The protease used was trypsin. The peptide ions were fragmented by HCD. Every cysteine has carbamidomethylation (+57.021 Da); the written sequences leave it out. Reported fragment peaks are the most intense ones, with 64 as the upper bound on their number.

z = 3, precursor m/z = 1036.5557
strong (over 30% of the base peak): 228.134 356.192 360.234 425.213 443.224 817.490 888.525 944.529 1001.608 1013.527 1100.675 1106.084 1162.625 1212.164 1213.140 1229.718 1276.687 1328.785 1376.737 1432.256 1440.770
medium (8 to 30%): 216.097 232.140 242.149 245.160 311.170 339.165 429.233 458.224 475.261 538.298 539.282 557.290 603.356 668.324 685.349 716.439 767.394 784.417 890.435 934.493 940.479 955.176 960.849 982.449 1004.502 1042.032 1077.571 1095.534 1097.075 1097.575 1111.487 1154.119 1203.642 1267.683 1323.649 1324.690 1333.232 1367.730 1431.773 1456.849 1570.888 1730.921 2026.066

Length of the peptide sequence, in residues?
Residue count: 28.

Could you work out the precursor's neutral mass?
Result 3106.645 Da; calc: (m/z − 1.00728) × 3.

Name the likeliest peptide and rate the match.
NIQSLEVIGKGTHCNQVEVIATLKDGRK (confidence 99%)

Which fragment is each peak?
QS internal at 216.097, b2 at 228.134, IQ internal at 242.149, b3-NH3 at 339.165, b3 at 356.192, y3 at 360.234, b4-H2O at 425.213, SLEV internal at 429.233, b4 at 443.224, QSLE internal at 458.224, y4 at 475.261, b5-H2O at 538.298, b5-NH3 at 539.282, y5 at 603.356, b6-NH3 at 668.324, b6 at 685.349, y6 at 716.439, b7-NH3 at 767.394, b7 at 784.417, y7 at 817.490, y8 at 888.525, b16++ at 890.435, y16++ at 934.493, y26+++ at 960.849, y9 at 1001.608, b18++ at 1004.502, y18++ at 1013.527, y19++ at 1077.571, y20-H2O++ at 1097.075, y20-NH3++ at 1097.575, y10 at 1100.675, y20++ at 1106.084, y21-NH3++ at 1154.119, y21++ at 1162.625, y22-NH3++ at 1203.642, y22++ at 1212.164, y11 at 1229.718, y23-H2O++ at 1267.683, y23++ at 1276.687, y12 at 1328.785, y24++ at 1333.232, y25-H2O++ at 1367.730, y25++ at 1376.737, y26-H2O++ at 1431.773, y26-NH3++ at 1432.256, y26++ at 1440.770, y13 at 1456.849, y14 at 1570.888, y15 at 1730.921